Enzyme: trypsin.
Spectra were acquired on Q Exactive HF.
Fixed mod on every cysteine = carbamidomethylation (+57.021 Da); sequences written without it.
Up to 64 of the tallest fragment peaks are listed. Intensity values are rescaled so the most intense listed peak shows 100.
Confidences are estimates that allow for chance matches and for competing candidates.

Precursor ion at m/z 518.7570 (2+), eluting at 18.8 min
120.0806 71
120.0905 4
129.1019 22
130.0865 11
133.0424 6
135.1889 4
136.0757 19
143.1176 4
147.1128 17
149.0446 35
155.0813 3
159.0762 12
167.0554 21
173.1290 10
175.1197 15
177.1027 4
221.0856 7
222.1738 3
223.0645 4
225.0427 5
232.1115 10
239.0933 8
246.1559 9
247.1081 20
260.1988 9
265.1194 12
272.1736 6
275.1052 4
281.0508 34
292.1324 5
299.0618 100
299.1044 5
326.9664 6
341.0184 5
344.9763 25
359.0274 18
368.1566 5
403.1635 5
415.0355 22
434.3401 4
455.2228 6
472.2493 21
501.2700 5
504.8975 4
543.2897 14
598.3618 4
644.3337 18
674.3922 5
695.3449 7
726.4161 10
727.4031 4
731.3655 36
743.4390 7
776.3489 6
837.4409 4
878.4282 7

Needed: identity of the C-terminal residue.
Residue: arginine (R).

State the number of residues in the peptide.
It has 10 residues.

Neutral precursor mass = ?
Result 1035.499 Da; calc: (m/z − 1.00728) × 2.

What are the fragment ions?
Imm-F: 120.0806
b2: 159.0762
y1: 175.1197
y2: 246.1559
y4-NH3: 455.2228
y4: 472.2493
y5: 543.2897
y6: 644.3337
y7: 731.3655
y8: 878.4282

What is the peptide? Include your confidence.
TGFSTAPEAR - 99%

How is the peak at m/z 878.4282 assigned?
The annotation at m/z 878.4282 is y8, which stands for the last 8 residues (FSTAPEAR), charge 1+.